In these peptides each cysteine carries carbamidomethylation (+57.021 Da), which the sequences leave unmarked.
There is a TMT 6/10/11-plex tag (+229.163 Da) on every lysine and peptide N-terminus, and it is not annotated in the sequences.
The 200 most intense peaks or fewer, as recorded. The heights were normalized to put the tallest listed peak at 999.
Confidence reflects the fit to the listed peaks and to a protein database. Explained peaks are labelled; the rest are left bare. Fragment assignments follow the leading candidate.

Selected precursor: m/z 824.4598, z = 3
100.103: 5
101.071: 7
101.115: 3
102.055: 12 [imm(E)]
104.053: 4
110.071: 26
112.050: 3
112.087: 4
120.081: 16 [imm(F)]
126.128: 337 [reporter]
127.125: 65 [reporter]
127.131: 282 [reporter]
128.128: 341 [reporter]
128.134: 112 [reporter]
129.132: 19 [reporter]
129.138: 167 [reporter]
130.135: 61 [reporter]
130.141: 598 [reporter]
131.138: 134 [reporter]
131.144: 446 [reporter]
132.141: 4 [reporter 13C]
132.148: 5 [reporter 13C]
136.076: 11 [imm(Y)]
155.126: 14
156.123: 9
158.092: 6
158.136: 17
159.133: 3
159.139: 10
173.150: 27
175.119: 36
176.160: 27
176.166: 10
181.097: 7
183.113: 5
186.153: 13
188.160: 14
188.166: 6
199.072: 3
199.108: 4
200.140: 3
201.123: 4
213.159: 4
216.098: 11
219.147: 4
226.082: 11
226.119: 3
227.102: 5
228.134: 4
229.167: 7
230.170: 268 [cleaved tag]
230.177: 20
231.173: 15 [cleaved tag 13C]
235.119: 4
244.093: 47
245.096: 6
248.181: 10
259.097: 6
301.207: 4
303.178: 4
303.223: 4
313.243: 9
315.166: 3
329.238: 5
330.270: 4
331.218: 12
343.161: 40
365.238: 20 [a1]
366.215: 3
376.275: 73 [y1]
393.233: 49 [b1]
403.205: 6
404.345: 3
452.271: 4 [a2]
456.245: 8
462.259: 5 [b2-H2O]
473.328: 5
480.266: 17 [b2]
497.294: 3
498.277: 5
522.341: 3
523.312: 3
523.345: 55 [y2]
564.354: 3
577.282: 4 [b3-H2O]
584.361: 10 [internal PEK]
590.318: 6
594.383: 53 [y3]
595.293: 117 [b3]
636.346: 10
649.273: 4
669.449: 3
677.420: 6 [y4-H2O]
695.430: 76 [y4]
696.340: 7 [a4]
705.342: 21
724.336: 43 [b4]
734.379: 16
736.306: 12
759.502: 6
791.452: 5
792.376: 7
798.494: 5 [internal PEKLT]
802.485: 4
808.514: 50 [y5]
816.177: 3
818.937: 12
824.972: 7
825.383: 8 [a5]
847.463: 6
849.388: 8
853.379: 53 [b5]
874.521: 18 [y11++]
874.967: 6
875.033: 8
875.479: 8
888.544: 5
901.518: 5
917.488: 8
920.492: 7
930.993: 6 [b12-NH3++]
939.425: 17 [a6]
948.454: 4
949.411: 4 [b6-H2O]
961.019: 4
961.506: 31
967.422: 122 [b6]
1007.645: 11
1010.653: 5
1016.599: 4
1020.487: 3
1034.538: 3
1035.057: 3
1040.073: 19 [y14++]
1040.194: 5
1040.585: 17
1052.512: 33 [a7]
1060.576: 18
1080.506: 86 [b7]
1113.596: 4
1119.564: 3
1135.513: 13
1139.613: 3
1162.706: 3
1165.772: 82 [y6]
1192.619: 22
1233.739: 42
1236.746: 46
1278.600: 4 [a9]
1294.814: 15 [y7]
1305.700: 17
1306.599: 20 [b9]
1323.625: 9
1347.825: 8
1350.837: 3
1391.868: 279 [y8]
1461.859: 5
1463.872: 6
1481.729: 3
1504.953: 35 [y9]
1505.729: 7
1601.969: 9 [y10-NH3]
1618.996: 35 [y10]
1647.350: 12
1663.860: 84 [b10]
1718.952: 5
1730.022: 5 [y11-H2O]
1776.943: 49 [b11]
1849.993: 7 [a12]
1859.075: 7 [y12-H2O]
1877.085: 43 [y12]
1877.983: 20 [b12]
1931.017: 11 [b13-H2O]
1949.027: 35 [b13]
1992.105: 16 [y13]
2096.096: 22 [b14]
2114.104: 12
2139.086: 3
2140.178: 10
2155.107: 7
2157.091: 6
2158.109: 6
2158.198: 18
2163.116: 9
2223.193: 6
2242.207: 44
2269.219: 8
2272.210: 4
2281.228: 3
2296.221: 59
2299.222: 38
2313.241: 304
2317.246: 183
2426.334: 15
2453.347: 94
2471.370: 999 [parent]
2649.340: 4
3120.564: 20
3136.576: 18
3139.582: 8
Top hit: YSDEENLPEKLTAFK 0.99
Formula: C104[13C]12H182N21[15N]3O34
Mass error: +0.5 ppm
Share of listed intensity explained: 75%
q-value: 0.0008
From protein: Allograft inflammatory factor 1-like (AIF1L, Q9BQI0)
Position in protein: 39-53
Observed mass: 2470.358 Da

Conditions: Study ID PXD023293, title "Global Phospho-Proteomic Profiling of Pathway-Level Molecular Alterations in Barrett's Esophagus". Organism(s): Homo sapiens. The sample: material: esophageal biopsy; multiplexed: Barrett's esophagus, paired adjacent normal and non-Barrett's control biopsies. Enzyme: trypsin. Instrument for these spectra: Q Exactive HF-X. Where isotope peaks gave a fragment's charge, it was converted to its singly charged m/z.